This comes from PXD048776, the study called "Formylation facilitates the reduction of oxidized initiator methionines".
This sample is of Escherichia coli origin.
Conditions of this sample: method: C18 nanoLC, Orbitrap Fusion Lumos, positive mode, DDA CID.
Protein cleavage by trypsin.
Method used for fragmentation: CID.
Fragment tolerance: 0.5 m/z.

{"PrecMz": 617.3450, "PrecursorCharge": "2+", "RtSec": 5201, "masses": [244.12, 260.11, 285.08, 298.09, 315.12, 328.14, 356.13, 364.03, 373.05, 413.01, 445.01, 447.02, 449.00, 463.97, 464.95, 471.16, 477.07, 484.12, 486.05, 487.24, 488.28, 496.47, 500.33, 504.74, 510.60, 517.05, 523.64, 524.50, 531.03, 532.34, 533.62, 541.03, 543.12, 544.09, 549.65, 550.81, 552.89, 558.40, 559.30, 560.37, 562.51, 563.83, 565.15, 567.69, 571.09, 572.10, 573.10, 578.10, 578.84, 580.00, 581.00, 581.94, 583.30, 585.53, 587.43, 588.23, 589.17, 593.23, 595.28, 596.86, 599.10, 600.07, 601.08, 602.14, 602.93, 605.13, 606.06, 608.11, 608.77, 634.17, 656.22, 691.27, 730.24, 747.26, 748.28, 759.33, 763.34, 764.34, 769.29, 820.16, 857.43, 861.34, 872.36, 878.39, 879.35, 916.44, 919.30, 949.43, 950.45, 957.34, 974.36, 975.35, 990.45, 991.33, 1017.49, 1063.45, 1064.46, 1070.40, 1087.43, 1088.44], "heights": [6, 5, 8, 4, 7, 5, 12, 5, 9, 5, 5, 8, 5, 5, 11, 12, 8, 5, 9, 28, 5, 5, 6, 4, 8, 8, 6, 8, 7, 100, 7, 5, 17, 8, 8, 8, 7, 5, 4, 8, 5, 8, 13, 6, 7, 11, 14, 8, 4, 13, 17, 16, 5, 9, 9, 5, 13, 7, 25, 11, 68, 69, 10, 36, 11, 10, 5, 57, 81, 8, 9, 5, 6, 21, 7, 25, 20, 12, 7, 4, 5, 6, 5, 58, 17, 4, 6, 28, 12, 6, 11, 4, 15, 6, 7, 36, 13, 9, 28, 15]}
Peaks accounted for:
ion	m/z
y2 +LK	260.11
y3 +L	373.05
y4 +N	487.24
y6 +YL	763.34
y7 +D	878.39
y8 +A	949.43
y9 +N	1063.45
y9²⁺	532.34
b3 +GIN	285.08
b4 +A	356.13
b5 +D	471.16
b6 +Y	634.17
b7 +L	747.26
b9 +NL	974.36
b10 +L	1087.43
y5-NH3	583.30
b7-NH3	730.24
b9-NH3	957.34
b10-NH3	1070.40
a4	328.14
precursor-H2O²⁺	608.11
y4 M+1	488.28
b7 M+1	748.28
y6 M+1	764.34
y7 M+1	879.35
y8 M+1	950.45
b9 M+1	975.35
y9 M+1	1064.46
b10 M+1	1088.44
Call: GINADYLNLLK
Match confidence: 99%
Modifications: none
Mass error: -0.8 ppm
Cleavages seen: 9 of 10
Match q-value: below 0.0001
Observed mass: 1232.675 Da